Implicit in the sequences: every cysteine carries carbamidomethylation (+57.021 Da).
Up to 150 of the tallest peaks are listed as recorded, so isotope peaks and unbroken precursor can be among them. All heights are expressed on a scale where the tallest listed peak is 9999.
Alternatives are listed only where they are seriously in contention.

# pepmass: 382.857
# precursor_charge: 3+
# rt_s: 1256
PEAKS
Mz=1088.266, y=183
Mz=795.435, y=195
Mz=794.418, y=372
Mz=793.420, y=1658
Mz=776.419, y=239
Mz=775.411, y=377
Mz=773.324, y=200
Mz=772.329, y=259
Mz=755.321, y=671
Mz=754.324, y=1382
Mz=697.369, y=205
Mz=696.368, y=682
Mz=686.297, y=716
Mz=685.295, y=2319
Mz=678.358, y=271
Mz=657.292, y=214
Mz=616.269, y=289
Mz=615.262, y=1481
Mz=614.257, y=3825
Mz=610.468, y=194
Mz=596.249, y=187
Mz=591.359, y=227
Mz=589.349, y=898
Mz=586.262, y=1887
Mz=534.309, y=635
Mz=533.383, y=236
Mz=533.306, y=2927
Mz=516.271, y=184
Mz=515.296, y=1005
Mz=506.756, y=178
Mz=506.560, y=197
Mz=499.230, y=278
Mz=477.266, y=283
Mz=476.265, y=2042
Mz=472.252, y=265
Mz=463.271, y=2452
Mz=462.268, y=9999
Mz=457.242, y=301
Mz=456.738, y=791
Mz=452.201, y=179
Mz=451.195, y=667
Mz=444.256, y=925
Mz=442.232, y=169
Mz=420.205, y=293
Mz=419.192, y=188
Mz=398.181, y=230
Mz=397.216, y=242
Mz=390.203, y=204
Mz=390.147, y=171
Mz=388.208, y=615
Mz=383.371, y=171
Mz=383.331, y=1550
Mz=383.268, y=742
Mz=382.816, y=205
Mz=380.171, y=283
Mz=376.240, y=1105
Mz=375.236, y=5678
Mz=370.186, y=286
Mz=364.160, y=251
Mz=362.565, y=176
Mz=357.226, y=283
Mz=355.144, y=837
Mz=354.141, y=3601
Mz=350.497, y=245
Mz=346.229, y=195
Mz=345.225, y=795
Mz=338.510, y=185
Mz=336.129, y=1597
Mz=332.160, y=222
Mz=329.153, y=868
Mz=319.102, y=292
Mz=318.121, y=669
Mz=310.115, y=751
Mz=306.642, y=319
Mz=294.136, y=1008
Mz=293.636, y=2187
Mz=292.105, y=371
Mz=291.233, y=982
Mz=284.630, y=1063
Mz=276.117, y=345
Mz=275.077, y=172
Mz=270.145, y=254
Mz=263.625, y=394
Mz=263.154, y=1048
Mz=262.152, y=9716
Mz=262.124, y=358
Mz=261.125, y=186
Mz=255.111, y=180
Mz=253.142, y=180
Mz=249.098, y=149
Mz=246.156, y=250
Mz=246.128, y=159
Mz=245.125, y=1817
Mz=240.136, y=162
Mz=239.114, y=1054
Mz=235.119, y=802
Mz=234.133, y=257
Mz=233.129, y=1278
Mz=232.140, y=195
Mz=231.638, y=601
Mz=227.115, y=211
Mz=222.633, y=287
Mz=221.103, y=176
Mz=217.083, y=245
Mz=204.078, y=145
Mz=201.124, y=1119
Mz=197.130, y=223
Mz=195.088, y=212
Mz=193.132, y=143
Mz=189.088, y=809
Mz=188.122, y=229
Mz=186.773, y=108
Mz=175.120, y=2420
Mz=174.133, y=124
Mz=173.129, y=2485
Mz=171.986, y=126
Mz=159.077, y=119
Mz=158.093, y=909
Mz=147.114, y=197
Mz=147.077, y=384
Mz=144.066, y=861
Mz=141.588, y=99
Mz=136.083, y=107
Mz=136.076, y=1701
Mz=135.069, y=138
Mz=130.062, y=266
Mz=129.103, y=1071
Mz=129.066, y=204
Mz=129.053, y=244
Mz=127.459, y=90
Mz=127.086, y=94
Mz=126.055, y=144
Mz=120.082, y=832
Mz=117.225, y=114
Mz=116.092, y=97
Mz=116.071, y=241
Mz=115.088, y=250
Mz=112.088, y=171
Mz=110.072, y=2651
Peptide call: DTHPYASLSR
Confidence: 0.99
Mods: none
Elemental formula: C49H75N15O17
Calculated mass: 1145.5465 Da
Share of listed intensity explained: 74%
Bonds covered: 9 of 9
Protein: Small ribosomal subunit protein uS5m (MRPS5, P82675)
Annotation: 175.120 y1, 262.152 y2, 375.236 y3, 188.122 y3(2+), 462.268 y4, 231.638 y4(2+), 533.306 y5, 696.368 y6, 793.420 y7, 397.216 y7(2+), 516.271 y9(2+), 217.083 b2, 354.141 b3, 451.195 b4, 614.257 b5, 685.295 b6, 772.329 b7, 158.093 y1-NH3, 245.125 y2-NH3, 357.226 y3-H2O, 444.256 y4-H2O, 222.633 y4-H2O(2+), 515.296 y5-H2O, 678.358 y6-H2O, 775.411 y7-H2O, 388.208 y7-H2O(2+), 456.738 y8-H2O(2+), 336.129 b3-H2O, 596.249 b5-H2O, 754.324 b7-H2O, 189.088 a2, 586.262 a5, 159.077 int AS, 173.129 int SL-CO, 201.124 int SL, 221.103 int TH-H2O, 233.129 int PY-CO, 235.119 int HP, 239.114 int TH, 261.125 int PY, 332.160 int PYA, 398.181 int HPY, 419.192 int PYAS, 499.230 int THPY, 110.072 imm(H), 112.088 imm(R-NH3), 136.076 imm(Y), 174.133 int SL-CO iso1, 232.140 y4(2+) iso1, 234.133 int PY-CO iso1, 246.128 y2-NH3 iso1, 263.154 y2 iso1, 355.144 b3 iso1, 376.240 y3 iso1, 452.201 b4 iso1, 457.242 y8-H2O(2+) iso1, 463.271 y4 iso1, 534.309 y5 iso1, 615.262 b5 iso1, 616.269 b5 iso2, 686.297 b6 iso1, 697.369 y6 iso1, 755.321 b7-H2O iso1, 776.419 y7-H2O iso1, 794.418 y7 iso1

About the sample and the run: Sample species: Homo sapiens. Digestion of the proteins employed trypsin. Tandem mass spectra were obtained by HCD.